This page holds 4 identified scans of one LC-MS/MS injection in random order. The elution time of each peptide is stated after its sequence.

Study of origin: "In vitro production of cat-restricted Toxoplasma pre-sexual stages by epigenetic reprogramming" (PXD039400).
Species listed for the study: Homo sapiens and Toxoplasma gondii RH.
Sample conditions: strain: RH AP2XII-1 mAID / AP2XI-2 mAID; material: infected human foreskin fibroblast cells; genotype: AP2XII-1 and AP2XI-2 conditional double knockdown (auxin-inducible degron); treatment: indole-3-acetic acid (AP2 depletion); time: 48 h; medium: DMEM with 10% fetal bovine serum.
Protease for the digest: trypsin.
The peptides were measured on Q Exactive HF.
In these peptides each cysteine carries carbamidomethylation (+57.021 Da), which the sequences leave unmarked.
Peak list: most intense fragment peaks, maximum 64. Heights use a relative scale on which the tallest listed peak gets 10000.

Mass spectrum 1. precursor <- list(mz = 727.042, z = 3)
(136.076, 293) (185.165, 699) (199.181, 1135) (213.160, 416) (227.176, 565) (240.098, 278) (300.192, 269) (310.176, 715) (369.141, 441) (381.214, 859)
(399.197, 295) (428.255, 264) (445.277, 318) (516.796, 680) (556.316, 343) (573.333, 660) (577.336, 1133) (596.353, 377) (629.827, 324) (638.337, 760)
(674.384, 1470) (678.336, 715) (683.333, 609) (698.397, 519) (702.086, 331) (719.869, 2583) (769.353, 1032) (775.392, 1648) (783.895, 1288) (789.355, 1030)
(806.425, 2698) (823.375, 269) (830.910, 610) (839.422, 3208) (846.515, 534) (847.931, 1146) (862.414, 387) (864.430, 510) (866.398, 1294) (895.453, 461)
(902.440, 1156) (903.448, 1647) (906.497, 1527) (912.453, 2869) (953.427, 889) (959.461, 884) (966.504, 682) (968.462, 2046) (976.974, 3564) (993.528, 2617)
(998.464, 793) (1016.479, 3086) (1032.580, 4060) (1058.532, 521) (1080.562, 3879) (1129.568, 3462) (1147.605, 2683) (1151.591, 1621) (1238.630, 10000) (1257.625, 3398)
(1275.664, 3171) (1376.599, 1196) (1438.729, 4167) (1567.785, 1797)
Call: LLEEQQYQDGERLPVAYK - 99%
Interpreted peaks:
(136.076, 293) [imm. Y] (185.165, 699) [unknown] (199.181, 1135) [a2] (213.160, 416) [unknown] (227.176, 565) [b2] (240.098, 278) [unknown] (300.192, 269) [unknown] (310.176, 715) [y2] (369.141, 441) [unknown] (381.214, 859) [y3]
(399.197, 295) [unknown] (428.255, 264) [unknown] (445.277, 318) [unknown] (516.796, 680) [y9++] (556.316, 343) [unknown] (573.333, 660) [unknown] (577.336, 1133) [y5] (596.353, 377) [unknown] (629.827, 324) [y11-NH3++] (638.337, 760) [y11++]
(674.384, 1470) [unknown] (678.336, 715) [unknown] (683.333, 609) [unknown] (698.397, 519) [unknown] (702.086, 331) [unknown] (719.869, 2583) [y12++] (769.353, 1032) [unknown] (775.392, 1648) [y13-NH3++] (783.895, 1288) [y13++] (789.355, 1030) [unknown]
(806.425, 2698) [unknown] (823.375, 269) [unknown] (830.910, 610) [unknown] (839.422, 3208) [y14-NH3++] (846.515, 534) [y7] (847.931, 1146) [y14++] (862.414, 387) [unknown] (864.430, 510) [unknown] (866.398, 1294) [unknown] (895.453, 461) [unknown]
(902.440, 1156) [unknown] (903.448, 1647) [y15-H2O++] (906.497, 1527) [unknown] (912.453, 2869) [y15++] (953.427, 889) [unknown] (959.461, 884) [unknown] (966.504, 682) [unknown] (968.462, 2046) [y16-NH3++] (976.974, 3564) [y16++] (993.528, 2617) [unknown]
(998.464, 793) [unknown] (1016.479, 3086) [unknown] (1032.580, 4060) [y9] (1058.532, 521) [unknown] (1080.562, 3879) [unknown] (1129.568, 3462) [unknown] (1147.605, 2683) [y10] (1151.591, 1621) [unknown] (1238.630, 10000) [unknown] (1257.625, 3398) [unknown]
(1275.664, 3171) [y11] (1376.599, 1196) [unknown] (1438.729, 4167) [y12] (1567.785, 1797) [unknown]
tR = 84.7 min

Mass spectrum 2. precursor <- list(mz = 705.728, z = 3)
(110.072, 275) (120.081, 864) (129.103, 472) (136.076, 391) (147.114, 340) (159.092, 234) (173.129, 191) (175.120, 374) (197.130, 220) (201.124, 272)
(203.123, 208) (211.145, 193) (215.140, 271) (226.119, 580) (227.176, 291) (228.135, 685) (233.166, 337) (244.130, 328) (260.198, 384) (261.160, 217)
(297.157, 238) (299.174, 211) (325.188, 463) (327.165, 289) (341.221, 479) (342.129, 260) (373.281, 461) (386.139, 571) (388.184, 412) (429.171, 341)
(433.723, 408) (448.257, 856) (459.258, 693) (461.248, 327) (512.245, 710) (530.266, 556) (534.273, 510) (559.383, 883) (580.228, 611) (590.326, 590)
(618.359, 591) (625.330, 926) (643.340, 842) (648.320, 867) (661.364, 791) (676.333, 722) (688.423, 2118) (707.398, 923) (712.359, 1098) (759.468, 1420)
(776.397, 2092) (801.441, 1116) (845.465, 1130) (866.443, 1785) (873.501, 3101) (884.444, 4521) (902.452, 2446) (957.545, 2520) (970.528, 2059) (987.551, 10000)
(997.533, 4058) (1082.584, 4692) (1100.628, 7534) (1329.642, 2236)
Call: AATTGGAISATILNNAESVILK - 99%
Interpreted peaks:
(110.072, 275) [unknown] (120.081, 864) [unknown] (129.103, 472) [y1-H2O] (136.076, 391) [unknown] (147.114, 340) [y1] (159.092, 234) [unknown] (173.129, 191) [IS-CO internal] (175.120, 374) [unknown] (197.130, 220) [TI-H2O internal] (201.124, 272) [IS internal]
(203.123, 208) [unknown] (211.145, 193) [unknown] (215.140, 271) [TI internal] (226.119, 580) [b3-H2O] (227.176, 291) [IL internal] (228.135, 685) [LN internal] (233.166, 337) [unknown] (244.130, 328) [b3] (260.198, 384) [y2] (261.160, 217) [unknown]
(297.157, 238) [unknown] (299.174, 211) [GGAI internal] (325.188, 463) [unknown] (327.165, 289) [b4-H2O] (341.221, 479) [ILN internal] (342.129, 260) [unknown] (373.281, 461) [y3] (386.139, 571) [unknown] (388.184, 412) [unknown] (429.171, 341) [NNAE internal]
(433.723, 408) [unknown] (448.257, 856) [unknown] (459.258, 693) [unknown] (461.248, 327) [unknown] (512.245, 710) [b7-H2O] (530.266, 556) [b7] (534.273, 510) [unknown] (559.383, 883) [y5] (580.228, 611) [unknown] (590.326, 590) [unknown]
(618.359, 591) [unknown] (625.330, 926) [b8-H2O] (643.340, 842) [b8] (648.320, 867) [unknown] (661.364, 791) [unknown] (676.333, 722) [unknown] (688.423, 2118) [y6] (707.398, 923) [unknown] (712.359, 1098) [b9-H2O] (759.468, 1420) [y7]
(776.397, 2092) [unknown] (801.441, 1116) [unknown] (845.465, 1130) [unknown] (866.443, 1785) [unknown] (873.501, 3101) [y8] (884.444, 4521) [b11-H2O] (902.452, 2446) [b11] (957.545, 2520) [unknown] (970.528, 2059) [y9-NH3] (987.551, 10000) [y9]
(997.533, 4058) [b12-H2O] (1082.584, 4692) [unknown] (1100.628, 7534) [y10] (1329.642, 2236) [unknown]
tR = 280.7 min

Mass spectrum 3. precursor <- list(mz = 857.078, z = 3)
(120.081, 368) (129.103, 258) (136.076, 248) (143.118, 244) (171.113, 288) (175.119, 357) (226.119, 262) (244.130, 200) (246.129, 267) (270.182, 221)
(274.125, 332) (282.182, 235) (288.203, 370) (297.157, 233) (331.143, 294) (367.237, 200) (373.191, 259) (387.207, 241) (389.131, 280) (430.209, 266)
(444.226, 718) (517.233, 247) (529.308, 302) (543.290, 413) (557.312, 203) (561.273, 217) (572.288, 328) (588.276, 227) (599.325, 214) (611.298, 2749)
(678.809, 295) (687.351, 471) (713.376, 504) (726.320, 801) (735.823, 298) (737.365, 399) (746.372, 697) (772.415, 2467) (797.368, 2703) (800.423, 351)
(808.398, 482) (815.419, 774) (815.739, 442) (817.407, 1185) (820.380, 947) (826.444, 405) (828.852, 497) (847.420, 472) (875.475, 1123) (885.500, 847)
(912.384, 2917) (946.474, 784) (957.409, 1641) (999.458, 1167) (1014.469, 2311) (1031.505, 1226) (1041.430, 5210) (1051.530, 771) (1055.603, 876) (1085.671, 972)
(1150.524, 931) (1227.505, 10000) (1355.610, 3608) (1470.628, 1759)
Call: GIVCLLGISGEDKWEDADYCIR - 99%
Interpreted peaks:
(120.081, 368) [unknown] (129.103, 258) [unknown] (136.076, 248) [imm. Y] (143.118, 244) [a2] (171.113, 288) [b2] (175.119, 357) [y1] (226.119, 262) [unknown] (244.130, 200) [DK internal] (246.129, 267) [unknown] (270.182, 221) [b3]
(274.125, 332) [unknown] (282.182, 235) [unknown] (288.203, 370) [y2] (297.157, 233) [unknown] (331.143, 294) [unknown] (367.237, 200) [unknown] (373.191, 259) [IVC internal] (387.207, 241) [CLL internal] (389.131, 280) [SGED internal] (430.209, 266) [b4]
(444.226, 718) [KWE internal] (517.233, 247) [unknown] (529.308, 302) [unknown] (543.290, 413) [b5] (557.312, 203) [unknown] (561.273, 217) [unknown] (572.288, 328) [unknown] (588.276, 227) [unknown] (599.325, 214) [unknown] (611.298, 2749) [y4]
(678.809, 295) [unknown] (687.351, 471) [unknown] (713.376, 504) [unknown] (726.320, 801) [y5] (735.823, 298) [y11++] (737.365, 399) [unknown] (746.372, 697) [unknown] (772.415, 2467) [unknown] (797.368, 2703) [y6] (800.423, 351) [unknown]
(808.398, 482) [unknown] (815.419, 774) [unknown] (815.739, 442) [unknown] (817.407, 1185) [unknown] (820.380, 947) [unknown] (826.444, 405) [unknown] (828.852, 497) [y13++] (847.420, 472) [unknown] (875.475, 1123) [unknown] (885.500, 847) [unknown]
(912.384, 2917) [y7] (946.474, 784) [unknown] (957.409, 1641) [y16++] (999.458, 1167) [unknown] (1014.469, 2311) [unknown] (1031.505, 1226) [unknown] (1041.430, 5210) [y8] (1051.530, 771) [unknown] (1055.603, 876) [unknown] (1085.671, 972) [unknown]
(1150.524, 931) [y19++] (1227.505, 10000) [y9] (1355.610, 3608) [y10] (1470.628, 1759) [y11]
tR = 228.4 min

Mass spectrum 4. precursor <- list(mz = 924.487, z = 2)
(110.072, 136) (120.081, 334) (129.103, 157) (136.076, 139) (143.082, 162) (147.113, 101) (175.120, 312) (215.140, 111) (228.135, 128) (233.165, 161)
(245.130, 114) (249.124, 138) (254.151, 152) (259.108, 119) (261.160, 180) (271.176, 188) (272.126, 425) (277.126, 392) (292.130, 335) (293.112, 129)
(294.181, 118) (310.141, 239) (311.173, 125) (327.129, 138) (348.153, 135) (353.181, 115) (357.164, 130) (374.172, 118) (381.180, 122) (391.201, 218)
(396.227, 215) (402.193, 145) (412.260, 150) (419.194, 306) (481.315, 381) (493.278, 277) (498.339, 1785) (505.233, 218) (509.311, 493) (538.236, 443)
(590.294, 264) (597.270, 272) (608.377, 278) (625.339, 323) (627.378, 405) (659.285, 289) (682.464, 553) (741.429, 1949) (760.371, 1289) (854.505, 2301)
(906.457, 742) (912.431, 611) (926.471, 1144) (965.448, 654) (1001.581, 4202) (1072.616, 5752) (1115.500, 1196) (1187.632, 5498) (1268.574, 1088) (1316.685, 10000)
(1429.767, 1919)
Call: AAEFLEDAFLNEPLLR - 99%
Interpreted peaks:
(110.072, 136) [unknown] (120.081, 334) [imm. F] (129.103, 157) [unknown] (136.076, 139) [unknown] (143.082, 162) [b2] (147.113, 101) [unknown] (175.120, 312) [y1] (215.140, 111) [unknown] (228.135, 128) [LN internal] (233.165, 161) [FL-CO internal]
(245.130, 114) [unknown] (249.124, 138) [unknown] (254.151, 152) [unknown] (259.108, 119) [unknown] (261.160, 180) [FL internal] (271.176, 188) [y2-NH3] (272.126, 425) [b3] (277.126, 392) [unknown] (292.130, 335) [unknown] (293.112, 129) [unknown]
(294.181, 118) [unknown] (310.141, 239) [unknown] (311.173, 125) [unknown] (327.129, 138) [unknown] (348.153, 135) [AEF internal] (353.181, 115) [unknown] (357.164, 130) [unknown] (374.172, 118) [unknown] (381.180, 122) [unknown] (391.201, 218) [a4]
(396.227, 215) [unknown] (402.193, 145) [unknown] (412.260, 150) [unknown] (419.194, 306) [b4] (481.315, 381) [y4-NH3] (493.278, 277) [unknown] (498.339, 1785) [y4] (505.233, 218) [FLED internal] (509.311, 493) [unknown] (538.236, 443) [unknown]
(590.294, 264) [unknown] (597.270, 272) [unknown] (608.377, 278) [unknown] (625.339, 323) [unknown] (627.378, 405) [y5] (659.285, 289) [unknown] (682.464, 553) [unknown] (741.429, 1949) [y6] (760.371, 1289) [unknown] (854.505, 2301) [y7]
(906.457, 742) [unknown] (912.431, 611) [unknown] (926.471, 1144) [unknown] (965.448, 654) [unknown] (1001.581, 4202) [y8] (1072.616, 5752) [y9] (1115.500, 1196) [unknown] (1187.632, 5498) [y10] (1268.574, 1088) [unknown] (1316.685, 10000) [y11]
(1429.767, 1919) [y12]
tR = 283.8 min